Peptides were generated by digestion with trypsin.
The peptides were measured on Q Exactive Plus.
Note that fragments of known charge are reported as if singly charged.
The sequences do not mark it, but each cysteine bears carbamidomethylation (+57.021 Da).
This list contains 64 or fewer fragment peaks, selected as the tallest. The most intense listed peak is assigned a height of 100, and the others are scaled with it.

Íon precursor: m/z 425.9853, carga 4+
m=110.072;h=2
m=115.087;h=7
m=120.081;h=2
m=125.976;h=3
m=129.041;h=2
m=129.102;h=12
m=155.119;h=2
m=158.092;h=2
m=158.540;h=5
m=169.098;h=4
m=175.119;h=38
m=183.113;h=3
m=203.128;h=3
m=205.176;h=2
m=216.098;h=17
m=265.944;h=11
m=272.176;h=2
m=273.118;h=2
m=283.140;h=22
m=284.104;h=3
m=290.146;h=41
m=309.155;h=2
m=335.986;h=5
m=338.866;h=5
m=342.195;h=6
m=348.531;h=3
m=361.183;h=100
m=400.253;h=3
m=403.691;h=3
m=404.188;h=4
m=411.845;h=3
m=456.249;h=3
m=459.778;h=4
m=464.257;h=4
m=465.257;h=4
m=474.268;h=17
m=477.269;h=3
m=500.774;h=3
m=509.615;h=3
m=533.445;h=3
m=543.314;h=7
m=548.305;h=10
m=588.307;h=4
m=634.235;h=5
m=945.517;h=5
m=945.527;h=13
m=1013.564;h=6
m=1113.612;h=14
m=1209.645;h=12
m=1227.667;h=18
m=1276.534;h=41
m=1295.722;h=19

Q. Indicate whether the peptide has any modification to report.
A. No, none to report.

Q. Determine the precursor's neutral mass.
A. Applying (m/z − 1.00728) × 4 yields 1699.912 Da.

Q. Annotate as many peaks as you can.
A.
y1: 175.119
y2: 290.146
y3: 361.183
y4: 474.268
y5: 588.307
b2: 216.098
b8: 945.527
b10: 1113.612
b11: 1227.667
y1-NH3: 158.092
y2-NH3: 273.118
b8-H2O++: 464.257
b10-H2O++: 548.305
b11-H2O: 1209.645
internal PA: 169.098
internal PAN: 283.140
imm(H): 110.072

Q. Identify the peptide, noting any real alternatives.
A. SQIHKHTIPANIADR
Match probability: 99%

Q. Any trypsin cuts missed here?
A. Missed sites: 1, after K5.

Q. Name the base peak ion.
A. The ion y3 accounts for m/z 361.183: the last 3 residues (ADR), charge 1+.

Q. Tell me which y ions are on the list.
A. y1, y2, y3, y4 and y5.